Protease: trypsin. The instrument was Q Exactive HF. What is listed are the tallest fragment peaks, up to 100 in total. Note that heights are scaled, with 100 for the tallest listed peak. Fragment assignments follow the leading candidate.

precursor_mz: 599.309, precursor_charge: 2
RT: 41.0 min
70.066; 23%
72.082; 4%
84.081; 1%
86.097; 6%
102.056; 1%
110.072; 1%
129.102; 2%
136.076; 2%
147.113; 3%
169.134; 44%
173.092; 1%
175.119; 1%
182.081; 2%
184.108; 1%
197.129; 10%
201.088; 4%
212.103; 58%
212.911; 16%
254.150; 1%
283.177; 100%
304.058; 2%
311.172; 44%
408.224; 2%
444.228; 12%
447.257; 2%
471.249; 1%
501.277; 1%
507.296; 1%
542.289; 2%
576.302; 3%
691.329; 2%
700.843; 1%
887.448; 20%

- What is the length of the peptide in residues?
  A total of 12 residues.

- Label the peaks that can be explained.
  a4 at 283.177, b3 at 212.103, int(PV-CO) at 169.134, b4 at 311.172, Imm-P at 70.066, y8 at 887.448, y8²⁺ at 444.228, int(PV) at 197.129, Imm-V at 72.082, y1 at 147.113, y5 at 576.302, y6 at 691.329, y10²⁺ at 542.289, y1-H2O at 129.102, b5 at 408.224, y4 at 447.257, Imm-K-NH3 at 84.081, a3 at 184.108, int(GPV) at 254.150, b6 at 507.296, Imm-E at 102.056

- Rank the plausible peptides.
  GGPVPVDENSVK
Match probability: 99%
Close rivals: none found